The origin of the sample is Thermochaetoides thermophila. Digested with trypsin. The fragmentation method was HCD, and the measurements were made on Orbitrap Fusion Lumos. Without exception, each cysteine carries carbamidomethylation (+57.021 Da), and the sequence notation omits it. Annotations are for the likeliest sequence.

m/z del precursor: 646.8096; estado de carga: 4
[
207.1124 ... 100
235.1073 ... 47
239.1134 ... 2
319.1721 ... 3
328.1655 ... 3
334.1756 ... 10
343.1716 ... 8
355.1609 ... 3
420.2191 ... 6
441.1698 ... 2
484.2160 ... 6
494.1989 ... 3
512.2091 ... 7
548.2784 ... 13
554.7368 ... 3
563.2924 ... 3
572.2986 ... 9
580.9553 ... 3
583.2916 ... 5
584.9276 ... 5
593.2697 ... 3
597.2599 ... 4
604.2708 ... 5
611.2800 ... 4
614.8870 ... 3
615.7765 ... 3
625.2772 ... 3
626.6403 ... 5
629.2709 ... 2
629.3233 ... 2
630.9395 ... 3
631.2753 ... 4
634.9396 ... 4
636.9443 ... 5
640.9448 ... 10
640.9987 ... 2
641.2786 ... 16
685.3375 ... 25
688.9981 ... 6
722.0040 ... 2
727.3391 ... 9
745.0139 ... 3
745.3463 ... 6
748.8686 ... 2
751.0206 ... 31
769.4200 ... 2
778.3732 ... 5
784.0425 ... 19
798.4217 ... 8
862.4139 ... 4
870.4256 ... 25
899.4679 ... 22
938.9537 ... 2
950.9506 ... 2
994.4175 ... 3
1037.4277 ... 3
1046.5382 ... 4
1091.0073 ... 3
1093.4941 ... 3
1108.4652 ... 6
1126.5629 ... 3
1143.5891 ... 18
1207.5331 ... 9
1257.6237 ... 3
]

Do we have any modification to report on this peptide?
No modification to report.

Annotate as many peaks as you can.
{"y3": 319.1721, "y4": 420.2191, "y5": 548.2784, "y6": 685.3375, "y6^2": 343.1716, "y7": 798.4217, "y8": 899.4679, "y9": 1046.5382, "y10": 1143.5891, "y10^2": 572.2986, "y11": 1257.6237, "y11^2": 629.3233, "y15^2": 870.4256, "y16^2": 938.9537, "y18^3": 688.9981, "y19^3": 727.3391, "y20^3": 751.0206, "y21^3": 784.0425, "b2": 235.1073, "b3": 334.1756, "y10-17": 1126.5629, "y10-18^2": 563.2924, "y13-17^2": 748.8686, "a2": 207.1124, "int. TH": 239.1134, "int. PEQ": 355.1609, "int. DSTH": 441.1698, "int. PEQQN": 597.2599}

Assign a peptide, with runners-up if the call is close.
SFVADSTHPEQQNPFTIHQTSGR (almost certain, 99%)

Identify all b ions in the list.
b2 and b3.

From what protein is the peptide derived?
Serine-threonine rich protein (CTHT_0037230, G0S7W5, Chaetomium thermophilum), residues 245 to 267.

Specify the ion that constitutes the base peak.
m/z 207.1124 is labelled a2, which refers to the first 2 residues (SF), charge 1+, minus CO.